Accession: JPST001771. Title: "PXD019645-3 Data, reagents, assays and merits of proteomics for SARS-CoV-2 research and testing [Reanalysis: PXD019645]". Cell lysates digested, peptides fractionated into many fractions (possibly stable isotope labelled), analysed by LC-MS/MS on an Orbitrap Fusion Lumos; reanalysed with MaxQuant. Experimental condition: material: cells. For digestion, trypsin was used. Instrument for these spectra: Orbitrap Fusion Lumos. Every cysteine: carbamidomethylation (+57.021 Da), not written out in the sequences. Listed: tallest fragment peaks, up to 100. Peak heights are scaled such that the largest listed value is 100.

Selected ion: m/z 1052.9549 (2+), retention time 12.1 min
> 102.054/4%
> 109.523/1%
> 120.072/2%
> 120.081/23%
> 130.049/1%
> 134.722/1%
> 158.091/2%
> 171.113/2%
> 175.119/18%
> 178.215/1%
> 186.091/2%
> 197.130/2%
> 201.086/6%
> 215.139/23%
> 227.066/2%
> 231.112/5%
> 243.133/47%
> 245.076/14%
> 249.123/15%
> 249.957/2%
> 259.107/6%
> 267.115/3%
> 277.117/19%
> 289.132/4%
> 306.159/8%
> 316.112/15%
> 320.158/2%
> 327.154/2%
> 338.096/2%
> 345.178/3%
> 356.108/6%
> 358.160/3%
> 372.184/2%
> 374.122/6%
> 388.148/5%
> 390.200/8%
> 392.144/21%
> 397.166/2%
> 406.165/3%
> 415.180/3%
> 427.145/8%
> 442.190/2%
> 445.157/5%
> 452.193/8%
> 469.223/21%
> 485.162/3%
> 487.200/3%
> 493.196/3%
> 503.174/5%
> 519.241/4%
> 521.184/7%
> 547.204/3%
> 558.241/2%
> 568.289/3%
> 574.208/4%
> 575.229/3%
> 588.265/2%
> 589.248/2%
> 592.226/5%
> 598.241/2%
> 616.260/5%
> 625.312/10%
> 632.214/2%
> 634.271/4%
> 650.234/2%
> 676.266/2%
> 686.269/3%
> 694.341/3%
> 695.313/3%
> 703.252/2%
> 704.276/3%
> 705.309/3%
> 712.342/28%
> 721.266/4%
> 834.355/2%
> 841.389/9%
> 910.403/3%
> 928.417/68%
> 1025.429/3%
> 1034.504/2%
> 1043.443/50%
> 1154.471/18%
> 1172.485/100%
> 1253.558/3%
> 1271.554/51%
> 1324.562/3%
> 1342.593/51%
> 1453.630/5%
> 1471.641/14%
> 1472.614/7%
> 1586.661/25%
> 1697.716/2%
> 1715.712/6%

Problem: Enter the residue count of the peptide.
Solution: Number of residues: 18.

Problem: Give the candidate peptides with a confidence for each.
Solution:
1. LEFEDEAVEDSESGVYMR (near certain, 99%)

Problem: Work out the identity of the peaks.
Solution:
102.054: Imm-E
120.081: Imm-F
158.091: y1-17
171.113: int. AV
175.119: y1
201.086: int. EA
215.139: a2
227.066: int. ED-18
243.133: b2
245.076: int. ED
249.123: int. EF-28
259.107: int. EF-18
277.117: int. EF
289.132: y2-17
306.159: y2
316.112: int. DEA
320.158: int. GVY
390.200: b3
392.144: int. FED
415.180: int. DEAV
445.157: int. EDEA
452.193: y3-17
469.223: y3
519.241: b4
521.184: int. EFED
568.289: y4
616.260: b5-18
625.312: y5
634.271: b5
695.313: y6-17
712.342: y6
834.355: b7
841.389: y7
910.403: y8-18
928.417: y8
1025.429: y9-18
1043.443: y9
1154.471: y10-18
1172.485: y10
1271.554: y11
1342.593: y12
1453.630: y13-18
1471.641: y13
1586.661: y14
1715.712: y15

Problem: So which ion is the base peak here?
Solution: That peak, m/z 1172.485, is y10: the last 10 residues (EDSESGVYMR), charge 1+.

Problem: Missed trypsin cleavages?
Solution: Missed cleavages: none.